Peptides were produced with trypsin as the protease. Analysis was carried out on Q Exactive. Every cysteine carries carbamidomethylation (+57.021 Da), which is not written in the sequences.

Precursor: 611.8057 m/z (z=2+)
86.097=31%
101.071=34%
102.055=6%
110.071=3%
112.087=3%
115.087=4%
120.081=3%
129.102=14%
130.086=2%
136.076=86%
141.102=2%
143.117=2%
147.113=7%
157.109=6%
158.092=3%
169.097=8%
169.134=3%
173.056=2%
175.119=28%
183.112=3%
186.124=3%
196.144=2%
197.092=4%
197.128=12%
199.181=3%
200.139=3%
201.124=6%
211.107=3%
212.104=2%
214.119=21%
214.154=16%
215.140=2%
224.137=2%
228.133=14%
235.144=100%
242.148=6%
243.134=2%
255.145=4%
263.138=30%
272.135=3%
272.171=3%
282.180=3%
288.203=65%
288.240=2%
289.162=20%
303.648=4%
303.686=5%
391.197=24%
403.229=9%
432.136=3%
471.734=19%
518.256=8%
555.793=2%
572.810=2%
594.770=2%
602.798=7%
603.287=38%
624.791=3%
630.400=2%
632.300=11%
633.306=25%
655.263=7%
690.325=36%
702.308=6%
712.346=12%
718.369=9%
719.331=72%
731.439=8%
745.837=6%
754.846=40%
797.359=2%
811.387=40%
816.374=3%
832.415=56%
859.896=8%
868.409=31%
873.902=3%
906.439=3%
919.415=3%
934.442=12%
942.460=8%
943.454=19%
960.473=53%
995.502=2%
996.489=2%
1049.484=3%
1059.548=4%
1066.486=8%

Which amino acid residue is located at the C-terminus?
Arginine (R).

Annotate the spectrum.
175.119: y1; 288.203: y2; 403.229: y3; 518.256: y4; 632.300: y5; 719.331: y6; 832.415: y7; 960.473: y8; 1059.548: y9; 263.138: b2; 391.197: b3; 157.109: y1-H2O; 158.092: y1-NH3; 702.308: y6-NH3; 942.460: y8-H2O; 943.454: y8-NH3; 471.734: y8-H2O++; 235.144: a2; 602.798: precursor-H2O++; 603.287: precursor-NH3++; 183.112: IS-H2O internal; 200.139: VQ-CO internal; 201.124: IS internal; 214.154: QI-CO internal; 228.133: VQ internal; 242.148: QI internal; 432.136: SNDD internal; 86.097: imm. L/I; 101.071: imm. Q; 112.087: imm. R-NH3; 136.076: imm. Y

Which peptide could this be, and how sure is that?
YVQISNDDIR, very strong

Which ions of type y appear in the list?
y1, y2, y3, y4, y5, y6, y7, y8 and y9.